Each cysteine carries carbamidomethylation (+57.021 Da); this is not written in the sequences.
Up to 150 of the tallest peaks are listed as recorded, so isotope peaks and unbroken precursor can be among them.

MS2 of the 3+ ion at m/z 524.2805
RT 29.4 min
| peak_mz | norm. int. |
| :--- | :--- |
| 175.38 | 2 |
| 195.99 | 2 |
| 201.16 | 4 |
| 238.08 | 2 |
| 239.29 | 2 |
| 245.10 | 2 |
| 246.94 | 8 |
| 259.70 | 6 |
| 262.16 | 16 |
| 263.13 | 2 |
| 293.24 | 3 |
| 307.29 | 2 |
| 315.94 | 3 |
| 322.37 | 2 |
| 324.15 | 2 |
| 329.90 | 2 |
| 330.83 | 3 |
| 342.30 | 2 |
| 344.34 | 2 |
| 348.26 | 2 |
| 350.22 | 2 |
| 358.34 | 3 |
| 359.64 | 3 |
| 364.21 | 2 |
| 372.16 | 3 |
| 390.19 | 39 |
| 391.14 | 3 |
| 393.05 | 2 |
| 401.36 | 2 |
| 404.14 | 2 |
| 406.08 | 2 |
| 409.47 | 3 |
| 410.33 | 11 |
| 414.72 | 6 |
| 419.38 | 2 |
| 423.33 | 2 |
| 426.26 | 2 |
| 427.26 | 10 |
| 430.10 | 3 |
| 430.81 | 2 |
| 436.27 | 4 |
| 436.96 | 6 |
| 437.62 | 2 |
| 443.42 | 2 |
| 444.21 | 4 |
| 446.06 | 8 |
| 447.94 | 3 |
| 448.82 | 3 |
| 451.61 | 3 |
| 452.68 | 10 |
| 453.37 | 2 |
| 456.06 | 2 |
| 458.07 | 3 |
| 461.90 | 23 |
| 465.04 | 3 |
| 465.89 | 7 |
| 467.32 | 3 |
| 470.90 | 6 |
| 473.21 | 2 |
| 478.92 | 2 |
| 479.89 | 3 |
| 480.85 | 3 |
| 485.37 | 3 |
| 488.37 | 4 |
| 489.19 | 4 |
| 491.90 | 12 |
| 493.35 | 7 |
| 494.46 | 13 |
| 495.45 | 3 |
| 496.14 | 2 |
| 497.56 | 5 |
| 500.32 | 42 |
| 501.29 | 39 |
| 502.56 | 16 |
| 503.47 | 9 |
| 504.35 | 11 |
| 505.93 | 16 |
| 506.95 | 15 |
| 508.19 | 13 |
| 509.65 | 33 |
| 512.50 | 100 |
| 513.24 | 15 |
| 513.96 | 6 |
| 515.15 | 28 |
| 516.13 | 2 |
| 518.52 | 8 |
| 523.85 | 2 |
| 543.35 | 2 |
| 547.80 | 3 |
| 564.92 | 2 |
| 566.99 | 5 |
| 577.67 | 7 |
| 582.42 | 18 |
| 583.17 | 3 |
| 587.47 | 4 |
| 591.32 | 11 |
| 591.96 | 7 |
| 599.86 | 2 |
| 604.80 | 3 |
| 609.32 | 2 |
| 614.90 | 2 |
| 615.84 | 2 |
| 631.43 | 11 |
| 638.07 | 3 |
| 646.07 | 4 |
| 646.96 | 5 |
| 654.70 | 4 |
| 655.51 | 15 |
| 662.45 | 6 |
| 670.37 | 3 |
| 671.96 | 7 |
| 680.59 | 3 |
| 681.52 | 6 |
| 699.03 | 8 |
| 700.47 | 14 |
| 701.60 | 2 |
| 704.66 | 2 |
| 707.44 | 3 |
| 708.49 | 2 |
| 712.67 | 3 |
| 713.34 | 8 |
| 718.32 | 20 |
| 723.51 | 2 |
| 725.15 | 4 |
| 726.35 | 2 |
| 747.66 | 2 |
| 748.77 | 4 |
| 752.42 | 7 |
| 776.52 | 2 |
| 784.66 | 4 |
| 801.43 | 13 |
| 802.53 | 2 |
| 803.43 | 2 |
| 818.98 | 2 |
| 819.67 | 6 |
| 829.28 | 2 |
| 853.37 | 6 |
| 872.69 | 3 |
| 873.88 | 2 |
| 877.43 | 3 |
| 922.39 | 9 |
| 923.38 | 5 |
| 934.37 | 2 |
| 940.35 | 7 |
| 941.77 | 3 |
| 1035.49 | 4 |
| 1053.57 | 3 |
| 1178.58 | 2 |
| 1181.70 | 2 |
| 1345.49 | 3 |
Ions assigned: 262.16 = y2; 390.19 = y3; 391.14 = y3 isotope; 410.33 = y7^2; 427.26 = b7^2; 461.90 = b8-H2O^2; 500.32 = y4-H2O; 582.42 = b10-H2O^2; 591.32 = b10^2; 631.43 = y5; 655.51 = b11^2; 699.03 = b12^2; 700.47 = y6-H2O; 701.60 = y6-H2O isotope; 713.34 = y12-NH3^2 or y12-H2O^2; 718.32 = y6; 752.42 = b6; 801.43 = y7-H2O; 802.53 = y7-H2O isotope; 853.37 = b7; 922.39 = b8-H2O; 923.38 = b8-H2O isotope; 940.35 = b8; 1053.57 = b9
Peptide: KYELFATSLQQSR (prob. 99%)
Theoretical neutral mass: 1569.8151 Da; Matched intensity: 31%; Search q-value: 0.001; Source protein: Valosin-containing protein homolog (Tb10.70.1190, Q38B27); Organism: Trypanosoma brucei; Observed mass: 1569.820 Da; Order not shown by the fragments: K1-A6

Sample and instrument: The specimen is from Trypanosoma brucei. The study examines whether the Trypanosoma brucei zinc-finger protein UMSBP2 acts as a chromatin remodeler. Proteins binding UMSBP2 were captured from cell lysate on an affinity column carrying UMSBP2, eluted with high salt, separated by SDS-PAGE, and gel bands were identified by LC-MS/MS. Experimental condition: material: cell lysate; treatment: affinity pull-down with TbUMSBP2 bait; extract: high-salt eluate, SDS-PAGE gel band, tryptic digest. The protease used was trypsin. The instrument in this experiment was LTQ Orbitrap; ions were fragmented by CID. Fragment masses are of low resolution, good to about 0.5 m/z.